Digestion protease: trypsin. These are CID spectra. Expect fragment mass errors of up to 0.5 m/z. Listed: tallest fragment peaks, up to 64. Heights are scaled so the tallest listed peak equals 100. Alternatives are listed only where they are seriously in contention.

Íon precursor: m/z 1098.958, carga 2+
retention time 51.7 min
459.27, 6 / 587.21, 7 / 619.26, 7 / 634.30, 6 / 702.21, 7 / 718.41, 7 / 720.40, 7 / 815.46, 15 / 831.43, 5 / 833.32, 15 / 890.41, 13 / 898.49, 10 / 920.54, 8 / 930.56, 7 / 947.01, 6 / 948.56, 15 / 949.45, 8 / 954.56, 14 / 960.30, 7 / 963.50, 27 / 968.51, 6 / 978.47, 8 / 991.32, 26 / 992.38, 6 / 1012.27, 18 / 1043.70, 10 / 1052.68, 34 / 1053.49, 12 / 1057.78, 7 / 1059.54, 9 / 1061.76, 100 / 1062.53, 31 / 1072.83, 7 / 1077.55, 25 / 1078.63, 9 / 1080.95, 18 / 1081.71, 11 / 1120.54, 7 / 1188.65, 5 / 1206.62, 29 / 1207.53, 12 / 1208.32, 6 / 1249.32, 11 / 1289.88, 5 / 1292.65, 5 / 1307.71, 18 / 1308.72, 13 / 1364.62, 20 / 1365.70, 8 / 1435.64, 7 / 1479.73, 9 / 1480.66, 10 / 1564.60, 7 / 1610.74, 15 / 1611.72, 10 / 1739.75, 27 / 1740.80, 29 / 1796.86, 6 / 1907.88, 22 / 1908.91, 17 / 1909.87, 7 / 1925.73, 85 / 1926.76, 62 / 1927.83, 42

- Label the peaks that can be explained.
  587.21 -> y6, 718.41 -> y7 +M, 890.41 -> y9 +GD, 991.32 -> y10 +T, 1120.54 -> y11 +E, 1249.32 -> y12 +E, 1435.64 -> y14 +AD, 634.30 -> b5, 948.56 -> b8 +KAD, 1077.55 -> b9 +E, 1206.62 -> b10 +E, 1307.71 -> b11 +T, 1479.73 -> b13 +GD, 1610.74 -> b14 +M, 1739.75 -> b15 +E, 1796.86 -> b16 +G, 1925.73 -> b17 +E, 963.50 -> b17++, 1012.27 -> b18++ +P, 1061.76 -> b19++ +V, 815.46 -> b7-H2O, 930.56 -> b8-H2O, 1059.54 -> b9-H2O, 1188.65 -> b10-H2O, 1907.88 -> b17-H2O, 1052.68 -> b19-H2O++, 833.32 -> y8 or b7, 1364.62 -> y13 or b12, 949.45 -> b8 13C, 992.38 -> y10 13C, 1078.63 -> b9 13C, 1207.53 -> b10 13C, 1308.72 -> b11 13C, 1480.66 -> b13 13C, 1611.72 -> b14 13C, 1740.80 -> b15 13C, 1908.91 -> b17-H2O 13C, 1926.76 -> b17 13C

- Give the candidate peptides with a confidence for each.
  EVEFEKADEETGDMEGEPVG (0.99)

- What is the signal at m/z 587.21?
  m/z 587.21 is identified as y6, representing the last 6 residues (EGEPVG), charge 1+.